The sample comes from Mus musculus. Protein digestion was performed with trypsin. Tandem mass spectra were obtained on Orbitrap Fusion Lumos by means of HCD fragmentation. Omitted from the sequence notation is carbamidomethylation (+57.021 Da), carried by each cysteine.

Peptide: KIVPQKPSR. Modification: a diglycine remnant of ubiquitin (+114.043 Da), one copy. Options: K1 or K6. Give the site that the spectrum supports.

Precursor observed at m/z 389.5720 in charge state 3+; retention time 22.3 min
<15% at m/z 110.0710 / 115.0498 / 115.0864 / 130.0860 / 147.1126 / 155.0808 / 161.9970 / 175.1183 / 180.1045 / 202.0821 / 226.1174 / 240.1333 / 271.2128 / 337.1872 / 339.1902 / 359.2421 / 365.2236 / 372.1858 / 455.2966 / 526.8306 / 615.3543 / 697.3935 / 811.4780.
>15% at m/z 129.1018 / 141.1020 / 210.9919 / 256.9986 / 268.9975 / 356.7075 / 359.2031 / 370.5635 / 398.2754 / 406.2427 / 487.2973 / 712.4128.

Answer: K1 (K(gg)IVPQKPSR). Agreement with y6^2 at 356.7075, y7^2 at 406.2427 and y6 at 712.4128 is found for K1 but not for K6.

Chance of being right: 99%
Peak labels:
175.1183	y1
180.1045	y3^2
226.1174	int(PQ)
356.7075	y6^2
359.2031	y3
406.2427	y7^2
455.2966	b3
487.2973	y4
615.3543	y5
712.4128	y6
811.4780	y7